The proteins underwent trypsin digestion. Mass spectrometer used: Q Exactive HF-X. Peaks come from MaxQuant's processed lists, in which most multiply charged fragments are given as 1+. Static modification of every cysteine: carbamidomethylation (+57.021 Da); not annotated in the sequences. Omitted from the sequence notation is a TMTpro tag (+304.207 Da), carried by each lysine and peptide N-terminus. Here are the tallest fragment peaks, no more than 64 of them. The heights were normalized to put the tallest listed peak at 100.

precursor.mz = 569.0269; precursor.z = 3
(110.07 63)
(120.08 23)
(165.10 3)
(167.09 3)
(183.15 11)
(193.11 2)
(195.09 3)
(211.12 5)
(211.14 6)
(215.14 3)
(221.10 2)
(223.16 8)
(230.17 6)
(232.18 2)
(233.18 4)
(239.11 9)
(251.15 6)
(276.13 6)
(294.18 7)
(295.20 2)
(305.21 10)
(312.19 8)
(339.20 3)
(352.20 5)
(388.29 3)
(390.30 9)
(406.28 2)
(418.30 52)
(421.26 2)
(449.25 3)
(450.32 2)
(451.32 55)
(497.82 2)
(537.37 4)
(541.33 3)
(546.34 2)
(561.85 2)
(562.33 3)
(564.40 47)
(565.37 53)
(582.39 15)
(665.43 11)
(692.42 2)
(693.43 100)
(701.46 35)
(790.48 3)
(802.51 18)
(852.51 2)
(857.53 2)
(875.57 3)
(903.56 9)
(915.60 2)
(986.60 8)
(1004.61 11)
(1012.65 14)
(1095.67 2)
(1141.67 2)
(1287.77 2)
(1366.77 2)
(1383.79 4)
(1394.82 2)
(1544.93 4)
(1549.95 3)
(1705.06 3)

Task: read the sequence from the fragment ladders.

A neutral mass of 1704.059 Da follows from the precursor at m/z 569.0269 with charge 3+.

The y series is read from the C-terminus and starts from water plus a proton (19.018):
y1 451.32: +432.30 = K(+304.21)
y2 564.40: +113.08 = L/I
y3 701.46: +137.06 = H
y4 802.51: +101.05 = T
y5 915.60: +113.09 = L/I
y6 1012.65: +97.05 = P
y8 1287.77: +275.12 = tentatively F + Q, order unknown
How far from the last y ion to MH+? 417.30 = L/I with the terminal +304.21

b ions: N-terminus first, starting mass one proton (1.007):
b1 418.30: +417.29 = L/I with the terminal +304.21
b2 565.37: +147.07 = F
b3 693.43: +128.06 = Q
b4 790.48: +97.05 = P
b5 903.56: +113.08 = L/I
b6 1004.61: +101.05 = T
b7 1141.67: +137.06 = H
(MH+ - H2O) less the final b ion: 545.39 = tentatively K(+304.21) + L/I, order unknown

Peptide match LFQPLTHLK; calc. mass 1704.058 Da. The steps do not tell L from I, so the letters chosen there are not shown by the ladders.

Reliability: very strong
Fragment matches:
* 110.07 = imm. H
* 120.08 = imm. F
* 183.15 = int PL-CO
* 211.12 = int TH-CO
* 211.14 = int PL
* 215.14 = int LT
* 221.10 = int TH-H2O
* 223.16 = int HL-CO
* 239.11 = int TH
* 251.15 = int HL
* 276.13 = int FQ
* 294.18 = int PLT-H2O
* 305.21 = intact tag
* 312.19 = int PLT
* 352.20 = int LTH
* 390.30 = a1
* 418.30 = b1
* 449.25 = int PLTH
* 451.32 = y1
* 497.82 = y6-H2O++
* 537.37 = a2
* 561.85 = y7-H2O++
* 562.33 = b7-H2O++
* 564.40 = y2
* 565.37 = b2
* 665.43 = a3
* 693.43 = b3
* 701.46 = y3
* 790.48 = b4
* 802.51 = y4
* 875.57 = a5
* 903.56 = b5
* 915.60 = y5
* 986.60 = b6-H2O
* 1004.61 = b6
* 1012.65 = y6
* 1141.67 = b7
* 1287.77 = y8
* 1705.06 = prec